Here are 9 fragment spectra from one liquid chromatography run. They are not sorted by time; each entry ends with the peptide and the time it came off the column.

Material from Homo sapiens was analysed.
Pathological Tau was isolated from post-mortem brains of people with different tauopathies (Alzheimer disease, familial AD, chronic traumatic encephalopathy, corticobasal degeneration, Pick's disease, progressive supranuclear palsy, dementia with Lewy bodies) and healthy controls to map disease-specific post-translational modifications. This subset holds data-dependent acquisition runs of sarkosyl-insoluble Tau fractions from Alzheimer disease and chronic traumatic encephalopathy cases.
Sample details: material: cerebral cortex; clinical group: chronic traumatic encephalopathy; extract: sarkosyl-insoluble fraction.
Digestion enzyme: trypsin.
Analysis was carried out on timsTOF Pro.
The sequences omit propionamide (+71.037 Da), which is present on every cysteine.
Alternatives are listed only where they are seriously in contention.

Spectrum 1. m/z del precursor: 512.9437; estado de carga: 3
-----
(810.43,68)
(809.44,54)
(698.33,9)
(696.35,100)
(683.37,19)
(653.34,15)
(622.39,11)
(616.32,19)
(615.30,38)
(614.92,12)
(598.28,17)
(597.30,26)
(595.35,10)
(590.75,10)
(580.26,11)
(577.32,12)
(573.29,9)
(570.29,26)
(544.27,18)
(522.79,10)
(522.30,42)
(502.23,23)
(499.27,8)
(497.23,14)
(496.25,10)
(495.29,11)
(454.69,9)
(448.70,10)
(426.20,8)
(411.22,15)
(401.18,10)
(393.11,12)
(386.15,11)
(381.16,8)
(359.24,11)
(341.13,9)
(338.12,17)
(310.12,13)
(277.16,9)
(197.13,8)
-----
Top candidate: ITQSNAILCYIAR
P(correct): 0.99
Ion assignments:
- 277.16: int(YI)
- 338.12: int(CY)
- 359.24: y3
- 401.18: int(QSNA)
- 522.30: y4
- 544.27: b5
- 597.30: b6-H2O
- 598.28: b6-NH3
- 615.30: b6
- 696.35: y5
- 809.44: y6
Retention time: 68.1 min

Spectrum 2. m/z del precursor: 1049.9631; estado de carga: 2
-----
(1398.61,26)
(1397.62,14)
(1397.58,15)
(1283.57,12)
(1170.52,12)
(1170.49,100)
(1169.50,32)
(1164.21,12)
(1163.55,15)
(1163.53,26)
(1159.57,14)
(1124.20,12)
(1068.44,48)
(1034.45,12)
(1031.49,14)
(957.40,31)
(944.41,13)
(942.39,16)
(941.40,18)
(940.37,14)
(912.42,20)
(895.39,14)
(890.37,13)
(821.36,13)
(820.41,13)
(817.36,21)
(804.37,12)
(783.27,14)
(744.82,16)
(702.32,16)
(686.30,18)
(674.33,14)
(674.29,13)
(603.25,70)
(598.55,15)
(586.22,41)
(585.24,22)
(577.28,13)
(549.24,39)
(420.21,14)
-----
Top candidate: SNTNWVDITQDFEEACR
P(correct): 0.99
Ion assignments:
- 420.21: y3
- 549.24: y4
- 585.24: y9^2
- 586.22: b5-NH3
- 603.25: b5
- 702.32: b6
- 817.36: b7
- 890.37: y14-NH3^2
- 912.42: b8-H2O
- 940.37: y7
- 1031.49: b9
- 1068.44: y8
- 1169.50: y9
- 1397.62: y11
Retention time: 80.2 min

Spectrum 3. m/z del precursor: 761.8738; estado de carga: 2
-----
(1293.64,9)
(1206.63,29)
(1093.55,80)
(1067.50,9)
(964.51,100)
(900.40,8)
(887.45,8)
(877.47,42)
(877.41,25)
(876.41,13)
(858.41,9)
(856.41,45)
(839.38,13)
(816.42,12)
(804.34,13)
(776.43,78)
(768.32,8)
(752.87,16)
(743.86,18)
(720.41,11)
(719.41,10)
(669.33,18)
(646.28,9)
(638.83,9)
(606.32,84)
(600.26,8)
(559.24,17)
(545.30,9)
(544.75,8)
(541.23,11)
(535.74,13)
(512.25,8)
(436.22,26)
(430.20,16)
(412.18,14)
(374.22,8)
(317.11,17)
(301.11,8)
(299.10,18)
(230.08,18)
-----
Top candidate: NDSLESTGLGLSSSR
P(correct): 0.99
Ion assignments:
- 230.08: b2
- 299.10: b3-H2O
- 317.11: b3
- 412.18: b4-H2O
- 430.20: b4
- 436.22: y4
- 541.23: b5-H2O
- 559.24: b5
- 606.32: y6
- 638.83: y13-NH3^2
- 646.28: b6
- 719.41: y7
- 752.87: p-H2O^2
- 776.43: y8
- 804.34: b8
- 877.47: y9
- 900.40: b9-NH3
- 964.51: y10
- 1093.55: y11
- 1206.63: y12
- 1293.64: y13
Retention time: 45.8 min

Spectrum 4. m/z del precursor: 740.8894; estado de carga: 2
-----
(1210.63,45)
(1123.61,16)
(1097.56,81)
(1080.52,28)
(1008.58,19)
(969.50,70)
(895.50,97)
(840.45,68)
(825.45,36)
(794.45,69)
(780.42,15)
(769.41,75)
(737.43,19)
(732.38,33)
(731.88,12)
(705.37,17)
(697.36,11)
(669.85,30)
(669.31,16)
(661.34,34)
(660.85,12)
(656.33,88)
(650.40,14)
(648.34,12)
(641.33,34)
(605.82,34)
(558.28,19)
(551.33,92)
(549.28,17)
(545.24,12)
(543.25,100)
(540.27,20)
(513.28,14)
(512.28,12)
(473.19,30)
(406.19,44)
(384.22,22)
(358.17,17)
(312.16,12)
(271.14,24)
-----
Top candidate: AAQLQEALLHCGR
P(correct): 0.99
Ion assignments:
- 271.14: b3
- 384.22: b4
- 406.19: y3
- 512.28: b5
- 540.27: y9-H2O^2
- 543.25: y4
- 549.28: y9^2
- 605.82: y10^2
- 641.33: b6
- 656.33: y5
- 660.85: y11-H2O^2
- 661.34: y11-NH3^2
- 669.85: y11^2
- 705.37: y12^2
- 731.88: p-H2O^2
- 732.38: p-NH3^2
- 769.41: y6
- 825.45: b8
- 840.45: y7
- 969.50: y8
- 1080.52: y9-NH3
- 1097.56: y9
- 1210.63: y10
Retention time: 41.2 min

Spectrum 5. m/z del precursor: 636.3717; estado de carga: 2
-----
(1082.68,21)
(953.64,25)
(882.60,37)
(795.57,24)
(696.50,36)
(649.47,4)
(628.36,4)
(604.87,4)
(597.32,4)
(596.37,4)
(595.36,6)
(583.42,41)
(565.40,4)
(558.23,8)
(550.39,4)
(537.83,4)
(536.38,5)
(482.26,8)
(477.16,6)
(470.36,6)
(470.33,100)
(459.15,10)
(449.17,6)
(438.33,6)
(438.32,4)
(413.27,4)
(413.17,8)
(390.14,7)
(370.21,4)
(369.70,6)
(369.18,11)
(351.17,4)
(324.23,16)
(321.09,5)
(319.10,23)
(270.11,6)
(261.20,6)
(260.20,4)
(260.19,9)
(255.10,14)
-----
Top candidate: (ac)-M(ox)EASVILPILK
P(correct): 0.99
Ion assignments:
- 255.10: b2-CH4SO
- 260.19: y2
- 319.10: b2
- 324.23: int(ILP)
- 390.14: b3
- 413.17: b4-CH4SO
- 459.15: b4-H2O
- 470.33: y4
- 477.16: b4
- 558.23: b5-H2O
- 583.42: y5
- 696.50: y6
- 795.57: y7
- 882.60: y8
- 953.64: y9
- 1082.68: y10
Retention time: 94.2 min

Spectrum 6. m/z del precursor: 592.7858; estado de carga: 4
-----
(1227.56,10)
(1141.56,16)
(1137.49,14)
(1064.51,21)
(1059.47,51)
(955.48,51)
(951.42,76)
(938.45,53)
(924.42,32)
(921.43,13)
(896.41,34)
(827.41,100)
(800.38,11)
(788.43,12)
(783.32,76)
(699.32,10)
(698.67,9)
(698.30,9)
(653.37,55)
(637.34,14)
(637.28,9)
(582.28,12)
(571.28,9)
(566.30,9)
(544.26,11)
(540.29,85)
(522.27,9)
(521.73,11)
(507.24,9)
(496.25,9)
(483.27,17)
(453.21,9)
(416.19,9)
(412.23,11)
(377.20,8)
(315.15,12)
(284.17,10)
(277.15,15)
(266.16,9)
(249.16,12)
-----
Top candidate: YLSDLHASGDPAWQCIGAQHK
P(correct): 0.99
Ion assignments:
- 249.16: a2
- 277.15: b2
- 284.17: y2
- 412.23: y3
- 416.19: int(QCI)
- 453.21: int(SDLH)
- 483.27: y4
- 540.29: y5
- 571.28: y9^2
- 653.37: y6
- 800.38: b7
- 827.41: y7
- 938.45: y8-NH3
- 955.48: y8
- 1059.47: b10
- 1141.56: y9
- 1227.56: b12
Retention time: 52.5 min

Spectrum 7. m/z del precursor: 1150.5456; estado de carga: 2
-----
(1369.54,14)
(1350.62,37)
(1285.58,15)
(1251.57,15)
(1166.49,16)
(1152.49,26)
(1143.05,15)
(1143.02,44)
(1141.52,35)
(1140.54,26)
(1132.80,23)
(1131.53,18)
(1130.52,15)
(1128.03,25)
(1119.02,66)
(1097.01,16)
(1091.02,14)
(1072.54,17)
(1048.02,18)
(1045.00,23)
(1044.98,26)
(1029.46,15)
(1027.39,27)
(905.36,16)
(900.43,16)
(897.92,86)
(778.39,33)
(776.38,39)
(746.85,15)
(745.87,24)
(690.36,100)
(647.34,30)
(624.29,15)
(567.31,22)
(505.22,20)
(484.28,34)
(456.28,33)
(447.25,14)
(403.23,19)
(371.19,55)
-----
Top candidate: LEQIYECTDTEDVCIVER
P(correct): 0.90
Ion assignments:
- 371.19: b3
- 403.23: y3
- 456.28: a4
- 484.28: b4
- 647.34: b5
- 690.36: y5
- 776.38: b6
- 1029.46: y16^2
- 1141.52: p-H2O^2
- 1166.49: b9
- 1350.62: y11
Retention time: 64.4 min

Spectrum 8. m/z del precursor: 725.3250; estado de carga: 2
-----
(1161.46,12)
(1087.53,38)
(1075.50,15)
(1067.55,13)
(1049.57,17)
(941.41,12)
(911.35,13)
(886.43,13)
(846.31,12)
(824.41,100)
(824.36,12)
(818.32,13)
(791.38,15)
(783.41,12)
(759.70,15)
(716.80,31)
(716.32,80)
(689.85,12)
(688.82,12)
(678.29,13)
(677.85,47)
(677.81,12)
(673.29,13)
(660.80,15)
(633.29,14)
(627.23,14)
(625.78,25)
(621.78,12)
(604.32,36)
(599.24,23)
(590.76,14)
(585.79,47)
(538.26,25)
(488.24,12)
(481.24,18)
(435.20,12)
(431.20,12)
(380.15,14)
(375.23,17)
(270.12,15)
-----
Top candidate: EACGGHGYLAMNR
P(correct): 0.99
Ion assignments:
- 481.24: y8^2
- 538.26: y10^2
- 604.32: y5
- 660.80: y12^2
- 716.32: p-H2O^2
- 716.80: p-NH3^2
- 818.32: a8
- 824.41: y7
- 846.31: b8
- 941.41: b9-H2O
- 1075.50: y10
- 1161.46: b11
Retention time: 22.7 min

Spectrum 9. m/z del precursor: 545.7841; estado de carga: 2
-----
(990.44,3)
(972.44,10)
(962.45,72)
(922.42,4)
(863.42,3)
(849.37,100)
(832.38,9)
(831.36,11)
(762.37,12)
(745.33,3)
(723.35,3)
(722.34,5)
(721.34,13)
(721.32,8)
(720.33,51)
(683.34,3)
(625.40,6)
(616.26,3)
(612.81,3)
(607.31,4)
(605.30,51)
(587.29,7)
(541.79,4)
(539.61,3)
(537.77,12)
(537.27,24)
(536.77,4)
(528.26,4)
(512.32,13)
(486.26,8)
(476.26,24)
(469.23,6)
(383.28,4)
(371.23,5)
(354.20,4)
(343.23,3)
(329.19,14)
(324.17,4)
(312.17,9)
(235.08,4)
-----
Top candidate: KLEDEFPGR
P(correct): 0.99
Ion assignments:
- 312.17: y3-NH3
- 329.19: y3
- 343.23: a3
- 354.20: b3-NH3
- 371.23: b3
- 469.23: b4-NH3
- 476.26: y4
- 486.26: b4
- 536.77: p-H2O^2
- 537.27: p-NH3^2
- 587.29: y5-H2O
- 605.30: y5
- 720.33: y6
- 745.33: b6-NH3
- 762.37: b6
- 831.36: y7-H2O
- 849.37: y7
- 962.45: y8
Retention time: 26.9 min